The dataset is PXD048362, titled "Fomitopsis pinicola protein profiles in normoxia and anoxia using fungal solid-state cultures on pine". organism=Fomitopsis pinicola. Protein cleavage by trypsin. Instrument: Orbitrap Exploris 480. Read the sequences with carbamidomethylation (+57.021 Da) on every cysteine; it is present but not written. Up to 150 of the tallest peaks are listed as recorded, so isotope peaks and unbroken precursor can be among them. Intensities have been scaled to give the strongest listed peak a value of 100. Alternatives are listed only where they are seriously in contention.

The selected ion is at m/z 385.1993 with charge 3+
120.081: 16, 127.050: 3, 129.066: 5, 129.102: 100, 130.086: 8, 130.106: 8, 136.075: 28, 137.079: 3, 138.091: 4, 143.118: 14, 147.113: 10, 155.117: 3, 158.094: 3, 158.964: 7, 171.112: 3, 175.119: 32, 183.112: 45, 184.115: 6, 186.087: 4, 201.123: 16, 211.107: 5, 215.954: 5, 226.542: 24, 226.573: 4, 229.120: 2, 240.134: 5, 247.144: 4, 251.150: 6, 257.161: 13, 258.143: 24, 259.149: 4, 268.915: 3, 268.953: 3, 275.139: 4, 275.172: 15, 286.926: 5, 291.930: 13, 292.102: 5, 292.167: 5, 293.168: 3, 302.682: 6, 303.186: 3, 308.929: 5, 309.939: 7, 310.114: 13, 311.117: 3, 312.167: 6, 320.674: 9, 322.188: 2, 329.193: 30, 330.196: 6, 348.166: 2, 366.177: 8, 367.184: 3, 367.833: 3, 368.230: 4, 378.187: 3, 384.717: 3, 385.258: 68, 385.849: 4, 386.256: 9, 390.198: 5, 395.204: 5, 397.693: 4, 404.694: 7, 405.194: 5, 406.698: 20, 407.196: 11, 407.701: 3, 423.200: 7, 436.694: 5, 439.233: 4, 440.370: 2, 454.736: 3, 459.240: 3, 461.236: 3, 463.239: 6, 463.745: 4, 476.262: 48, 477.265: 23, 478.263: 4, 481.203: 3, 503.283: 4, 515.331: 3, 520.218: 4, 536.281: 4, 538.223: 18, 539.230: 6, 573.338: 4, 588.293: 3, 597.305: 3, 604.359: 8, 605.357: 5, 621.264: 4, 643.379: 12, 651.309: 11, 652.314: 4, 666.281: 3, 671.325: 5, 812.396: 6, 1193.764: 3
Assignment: EVLGDHIDQK, probability 99%
Modified residues: none
Share of listed intensity explained: 35%
Bonds covered: 8 of 9
Protein: Alanine--tRNA ligase (ALA1, S8E422)
Protein positions: 615-624
Residues whose order the peaks leave open: E1-V2
Marked peaks:
129.102: y1-H2O
130.086: y1-NH3
130.106: y1-H2O isotope
138.091: y2++
147.113: y1
201.123: a2
211.107: b2-H2O
229.120: b2
257.161: y2-H2O
258.143: y2-NH3
259.149: y2-NH3 isotope
275.172: y2
310.114: int GDH
311.117: int GDH isotope
320.674: y5++
366.177: int DHI
367.184: int DHI isotope
378.187: y6++
390.198: y3
397.693: y7-H2O++
406.698: y7++
407.196: y7++ isotope
407.701: y7++ 2nd isotope
423.200: int LGDH
463.239: y8++
463.745: y8++ isotope
481.203: int DHID
503.283: y4
651.309: b6
652.314: b6 isotope
812.396: y7